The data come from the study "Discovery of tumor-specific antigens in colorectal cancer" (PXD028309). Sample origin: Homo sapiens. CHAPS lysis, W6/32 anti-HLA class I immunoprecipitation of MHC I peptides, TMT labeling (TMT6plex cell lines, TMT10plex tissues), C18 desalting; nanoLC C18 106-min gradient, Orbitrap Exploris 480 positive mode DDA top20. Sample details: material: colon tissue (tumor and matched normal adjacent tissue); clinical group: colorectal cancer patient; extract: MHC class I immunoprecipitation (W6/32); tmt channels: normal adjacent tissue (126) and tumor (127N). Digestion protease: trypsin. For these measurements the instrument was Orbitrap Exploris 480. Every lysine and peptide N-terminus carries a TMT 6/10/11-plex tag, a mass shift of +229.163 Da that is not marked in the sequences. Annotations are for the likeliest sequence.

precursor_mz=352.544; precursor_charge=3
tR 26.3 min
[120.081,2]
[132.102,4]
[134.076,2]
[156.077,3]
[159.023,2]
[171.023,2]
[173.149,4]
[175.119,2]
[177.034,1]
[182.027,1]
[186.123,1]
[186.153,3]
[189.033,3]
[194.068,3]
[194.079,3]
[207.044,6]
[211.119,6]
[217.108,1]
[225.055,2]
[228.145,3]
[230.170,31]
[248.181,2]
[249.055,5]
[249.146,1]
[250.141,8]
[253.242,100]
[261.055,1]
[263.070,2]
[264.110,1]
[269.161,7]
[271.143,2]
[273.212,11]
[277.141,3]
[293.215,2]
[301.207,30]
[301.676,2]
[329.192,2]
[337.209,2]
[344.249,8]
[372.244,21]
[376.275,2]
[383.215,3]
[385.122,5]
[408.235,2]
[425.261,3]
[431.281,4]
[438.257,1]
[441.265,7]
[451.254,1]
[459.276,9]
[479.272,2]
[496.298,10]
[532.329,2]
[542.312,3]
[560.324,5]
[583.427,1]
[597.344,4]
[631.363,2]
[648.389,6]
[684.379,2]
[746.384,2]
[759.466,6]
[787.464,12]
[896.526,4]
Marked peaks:
132.102 → y1
230.170 → intact tag
269.161 → y2
273.212 → a1
301.207 → b1
329.192 → internal TAR
344.249 → a2
372.244 → b2
408.235 → y3-NH3
425.261 → y3
431.281 → a3
441.265 → b3-H2O
459.276 → b3
479.272 → y4-NH3
496.298 → y4
532.329 → a4
542.312 → b4-H2O
560.324 → b4
597.344 → y5
631.363 → b5
684.379 → y6
759.466 → a6
787.464 → b6
Sequence: AASTARHL - 99%
Chemical formula: C42[13C]4H79N14[15N]O13
Theoretical neutral mass: 1054.6086 Da
Share of listed intensity explained: 48%
Peptide ends: one end was not made by the enzyme
Order not fixed by the main ion series: none